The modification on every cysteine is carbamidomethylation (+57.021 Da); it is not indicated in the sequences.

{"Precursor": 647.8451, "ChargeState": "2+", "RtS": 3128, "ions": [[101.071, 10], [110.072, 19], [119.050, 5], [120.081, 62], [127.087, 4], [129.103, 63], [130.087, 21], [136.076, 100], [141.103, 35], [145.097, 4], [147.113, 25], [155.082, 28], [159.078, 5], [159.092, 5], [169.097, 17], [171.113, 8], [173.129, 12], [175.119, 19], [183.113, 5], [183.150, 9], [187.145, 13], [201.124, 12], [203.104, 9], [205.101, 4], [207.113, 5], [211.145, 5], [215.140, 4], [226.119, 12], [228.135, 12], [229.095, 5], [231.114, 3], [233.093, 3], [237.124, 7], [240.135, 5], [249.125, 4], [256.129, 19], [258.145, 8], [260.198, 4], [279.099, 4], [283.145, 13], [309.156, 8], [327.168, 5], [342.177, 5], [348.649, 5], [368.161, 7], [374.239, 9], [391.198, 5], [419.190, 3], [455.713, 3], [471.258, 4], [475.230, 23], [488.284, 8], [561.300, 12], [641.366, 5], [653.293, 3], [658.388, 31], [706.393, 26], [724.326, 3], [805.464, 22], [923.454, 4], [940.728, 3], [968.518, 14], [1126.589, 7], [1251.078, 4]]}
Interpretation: APGTYFGLNNLK
Confidence: very high, 99%
Mods: none; Molecular formula: C60H91N15O17; Mass error: +3.0 ppm; Intensity explained: 66%; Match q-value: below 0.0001; Protein match: Amidohydrolase (cpsA, A0A0B7GQX8); Observed mass: 1293.676 Da
Interpreted peaks: Imm-F 120.081, internal PG-CO 127.087, y1-H2O 129.103, y1-NH3 130.087, Imm-Y 136.076, a2 141.103, y1 147.113, internal PG 155.082, internal GT 159.078, b2 169.097, internal GL 171.113, b3 226.119, internal LN 228.135, internal NN 229.095, internal PGT 256.129, y2 260.198, b4-H2O 309.156, b4 327.168, internal LNN 342.177, internal YFG 368.161, y3 374.239, internal PGTY 419.190, y4-NH3 471.258, y4 488.284, y6-NH3 641.366, y6 658.388, y7 805.464, y8 968.518, y10 1126.589

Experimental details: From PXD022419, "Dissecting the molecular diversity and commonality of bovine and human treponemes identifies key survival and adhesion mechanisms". Cleavage enzyme: trypsin. The spectra were recorded on Q Exactive.